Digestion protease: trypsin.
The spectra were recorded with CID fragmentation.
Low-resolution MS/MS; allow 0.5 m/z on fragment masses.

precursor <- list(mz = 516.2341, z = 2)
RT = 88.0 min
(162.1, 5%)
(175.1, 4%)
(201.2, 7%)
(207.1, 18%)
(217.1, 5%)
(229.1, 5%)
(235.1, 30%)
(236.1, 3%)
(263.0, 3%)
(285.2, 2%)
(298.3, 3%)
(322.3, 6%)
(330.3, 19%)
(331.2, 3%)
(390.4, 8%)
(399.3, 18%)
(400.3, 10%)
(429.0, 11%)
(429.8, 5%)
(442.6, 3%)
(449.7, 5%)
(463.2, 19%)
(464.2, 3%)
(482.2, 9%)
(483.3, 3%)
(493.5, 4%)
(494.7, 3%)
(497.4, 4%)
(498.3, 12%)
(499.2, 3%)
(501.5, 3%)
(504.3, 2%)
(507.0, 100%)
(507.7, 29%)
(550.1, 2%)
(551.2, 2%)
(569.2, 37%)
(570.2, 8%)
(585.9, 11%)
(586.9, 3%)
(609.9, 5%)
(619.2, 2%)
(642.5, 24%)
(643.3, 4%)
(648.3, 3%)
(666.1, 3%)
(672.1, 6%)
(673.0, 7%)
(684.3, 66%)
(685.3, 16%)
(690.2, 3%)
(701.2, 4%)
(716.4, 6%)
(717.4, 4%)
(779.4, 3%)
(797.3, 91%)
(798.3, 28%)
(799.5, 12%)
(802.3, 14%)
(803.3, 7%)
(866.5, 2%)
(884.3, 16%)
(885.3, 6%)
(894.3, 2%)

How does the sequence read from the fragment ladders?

Neutral precursor mass: 1030.454 Da, from m/z 516.2341 at charge 2+.

For the y series, read from the C-terminus and start from water plus a proton (19.018):
y1 175.1: +156.1 = R
y2 322.3: +147.2 = F
y3 482.2: +159.9 = C(+57.02)
y4 569.2: +87.0 = S
y5 684.3: +115.1 = D
y6 797.3: +113.0 = L/I
y7 884.3: +87.0 = S
Remaining mass between the last y ion and MH+: 147.2 = F

b ladder from the N-terminus, baseline proton = 1.007:
b2 235.1: +234.1 = a gap that fits A + Y, or F + S, or H + P, or M(+15.99) + S (order open)
b4 463.2: +228.1 = a gap that fits D + L/I, or E + V, or M + P, or N + N (order open)

The matched peptide is FSLDSC[+57.0215]FR, calculated mass 1030.454 Da. Note that the steps do not separate L from I.

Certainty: 0.99
What each peak is: 175.1 y1, 207.1 a2, 217.1 b2-H2O, 235.1 b2, 322.3 y2, 330.3 b3-H2O, 390.4 y6-H2O++, 399.3 y6++, 463.2 b4, 482.2 y3, 483.3 y3 isotope, 507.0 p-H2O++, 569.2 y4, 570.2 y4 isotope, 684.3 y5, 685.3 y5 isotope, 779.4 y6-H2O, 797.3 y6, 798.3 y6 isotope, 866.5 y7-H2O, 884.3 y7, 885.3 y7 isotope